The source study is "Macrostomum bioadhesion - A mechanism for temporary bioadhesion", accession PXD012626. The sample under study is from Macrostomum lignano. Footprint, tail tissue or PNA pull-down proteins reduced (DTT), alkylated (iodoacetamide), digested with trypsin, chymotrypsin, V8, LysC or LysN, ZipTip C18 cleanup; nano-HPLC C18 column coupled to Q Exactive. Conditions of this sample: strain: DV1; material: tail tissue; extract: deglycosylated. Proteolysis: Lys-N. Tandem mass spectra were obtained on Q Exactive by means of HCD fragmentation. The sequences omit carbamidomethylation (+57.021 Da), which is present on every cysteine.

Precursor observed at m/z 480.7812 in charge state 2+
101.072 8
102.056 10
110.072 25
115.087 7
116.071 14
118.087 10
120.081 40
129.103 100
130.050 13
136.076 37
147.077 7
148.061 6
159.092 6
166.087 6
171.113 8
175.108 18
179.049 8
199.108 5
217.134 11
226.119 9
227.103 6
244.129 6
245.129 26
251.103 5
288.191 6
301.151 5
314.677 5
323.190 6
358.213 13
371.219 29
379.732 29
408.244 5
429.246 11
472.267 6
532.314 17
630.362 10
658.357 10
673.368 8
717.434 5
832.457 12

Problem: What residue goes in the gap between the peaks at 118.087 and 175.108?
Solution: With a residue mass of 57.021, glycine (G) matches the gap of 57.021.

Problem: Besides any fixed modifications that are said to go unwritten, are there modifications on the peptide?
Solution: No, none to report.

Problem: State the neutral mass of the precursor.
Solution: 959.548 Da, where the mass equals 2 times (m/z − 1.00728).

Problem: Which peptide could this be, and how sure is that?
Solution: KDGKPFIGV (99%)

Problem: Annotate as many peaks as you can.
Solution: 118.087 y1, 175.108 y2, 288.191 y3, 532.314 y5, 717.434 y7, 832.457 y8, 244.129 b2, 301.151 b3, 429.246 b4, 673.368 b6, 226.119 b2-H2O, 227.103 b2-NH3, 472.267 parent-NH3++, 358.213 int PFI, 120.081 imm. F